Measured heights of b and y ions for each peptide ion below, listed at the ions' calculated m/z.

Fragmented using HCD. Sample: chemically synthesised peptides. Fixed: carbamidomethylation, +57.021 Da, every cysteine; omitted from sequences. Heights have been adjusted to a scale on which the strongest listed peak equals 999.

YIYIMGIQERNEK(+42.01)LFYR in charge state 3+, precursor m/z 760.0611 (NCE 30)
	175.1190=40 = y(1)
	277.1547=320 = b(2)
	440.2180=140 = b(3)
	485.2507=10 = y(3)
	553.3021=10 = b(4)
	584.3171=20 = y(8)(2+)
	712.8677=60 = y(10)(2+)
	768.4403=30 = y(5)
	769.4097=50 = y(11)(2+)
	797.9205=380 = y(12)(2+)
	863.4407=589 = y(13)(2+)
	919.9827=350 = y(14)(2+)
	1001.5144=999 = y(15)(2+)
	1058.0564=70 = y(16)(2+)

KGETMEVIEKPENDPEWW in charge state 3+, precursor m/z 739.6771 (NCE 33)
	186.1237=30 = b(2)
	205.0972=999 = y(1)
	315.1663=100 = b(3)
	391.1765=380 = y(2)
	416.2140=60 = b(4)
	547.2545=150 = b(5)
	617.2719=40 = y(4)
	676.2971=260 = b(6)
	686.3448=50 = b(12)(2+)
	743.3663=90 = b(13)(2+)
	771.3672=20 = y(12)(2+)
	775.3655=420 = b(7)
	800.8798=500 = b(14)(2+)
	849.4062=60 = b(15)(2+)
	888.4495=280 = b(8)
	913.9275=360 = b(16)(2+)
	1006.9671=50 = b(17)(2+)
	1017.4921=230 = b(9)
	1145.5870=90 = b(10)

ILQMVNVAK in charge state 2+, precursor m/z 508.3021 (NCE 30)
	147.1128=50 = y(1)
	218.1499=80 = y(2)
	227.1754=300 = b(2)
	265.6685=10 = y(5)(2+)
	317.2183=60 = y(3)
	355.2340=120 = b(3)
	395.2180=60 = y(7)(2+)
	431.2613=190 = y(4)
	451.7600=90 = y(8)(2+)
	530.3297=220 = y(5)
	661.3702=599 = y(6)
	789.4287=999 = y(7)
	902.5128=290 = y(8)

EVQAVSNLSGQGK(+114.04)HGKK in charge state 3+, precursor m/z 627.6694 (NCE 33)
	147.1128=30 = y(1)
	229.1183=80 = b(2)
	275.2078=20 = y(2)
	332.2292=80 = y(3)
	357.1768=70 = b(3)
	428.2140=60 = b(4)
	469.2881=80 = y(4)
	477.2674=40 = y(8)(2+)
	520.7834=140 = y(9)(2+)
	527.2824=10 = b(5)
	577.3254=140 = y(10)(2+)
	614.3144=10 = b(6)
	634.3469=170 = y(11)(2+)
	677.8629=999 = y(12)(2+)
	711.4260=20 = y(5)
	727.3972=500 = y(13)(2+)
	762.9157=609 = y(14)(2+)
	768.4475=100 = y(6)
	826.9450=250 = y(15)(2+)
	896.5061=20 = y(7)
	953.5275=130 = y(8)
	1040.5596=220 = y(9)
	1153.6437=50 = y(10)
	1267.6865=20 = y(11)
	1354.7186=50 = y(12)

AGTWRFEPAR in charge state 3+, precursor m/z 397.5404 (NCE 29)
	129.0659=90 = b(2)
	172.1080=50 = y(3)(2+)
	175.1190=190 = y(1)
	230.1135=10 = b(3)
	246.1561=30 = y(2)
	343.2088=400 = y(3)
	388.2141=130 = y(6)(2+)
	472.2514=60 = y(4)
	473.2325=20 = b(8)(2+)
	481.2538=500 = y(7)(2+)
	531.7776=470 = y(8)(2+)
	560.2883=999 = y(9)(2+)
	572.2939=10 = b(5)
	619.3198=150 = y(5)
	945.4577=40 = b(8)

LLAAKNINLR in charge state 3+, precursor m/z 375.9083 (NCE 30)
	175.1190=210 = y(1)
	227.1754=190 = b(2)
	288.2030=140 = y(2)
	298.2125=30 = b(3)
	379.2376=160 = y(6)(2+)
	402.2459=519 = y(3)
	414.7561=170 = y(7)(2+)
	450.2747=70 = y(8)(2+)
	515.3300=999 = y(4)
	611.3875=10 = b(6)
	757.4679=280 = y(6)
	828.5050=200 = y(7)
	899.5421=80 = y(8)

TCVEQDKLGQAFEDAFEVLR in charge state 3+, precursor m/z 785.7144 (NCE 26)
	175.1190=90 = y(1)
	262.0856=999 = b(2)
	288.2030=80 = y(2)
	332.1949=10 = y(5)(2+)
	361.1540=290 = b(3)
	387.2714=130 = y(3)
	487.7342=20 = b(8)(2+)
	490.1966=160 = b(4)
	516.3140=190 = y(4)
	563.2824=90 = y(9)(2+)
	580.2742=110 = b(10)(2+)
	615.7928=230 = b(11)(2+)
	618.2552=80 = b(5)
	662.8303=20 = y(11)(2+)
	663.3824=350 = y(5)
	689.3270=70 = b(12)(2+)
	733.2821=80 = b(6)
	734.4196=310 = y(6)
	747.8830=20 = y(13)(2+)
	753.8483=80 = b(13)(2+)
	811.3618=110 = b(14)(2+)
	846.8803=50 = b(15)(2+)
	849.4465=589 = y(7)
	861.3771=50 = b(7)
	869.4440=210 = y(15)(2+)
	933.4733=240 = y(16)(2+)
	974.4612=90 = b(8)
	978.4891=629 = y(8)
	984.9359=20 = b(17)(2+)
	997.9945=719 = y(17)(2+)
	1031.4827=70 = b(9)
	1034.4701=10 = b(18)(2+)
	1047.5287=949 = y(18)(2+)
	1125.5575=430 = y(9)
	1127.5441=100 = y(19)(2+)
	1159.5413=60 = b(10)
	1196.5946=230 = y(10)
	1230.5784=90 = b(11)
	1324.6532=20 = y(11)
	1377.6467=20 = b(12)
	1381.6747=90 = y(12)
	1494.7587=30 = y(13)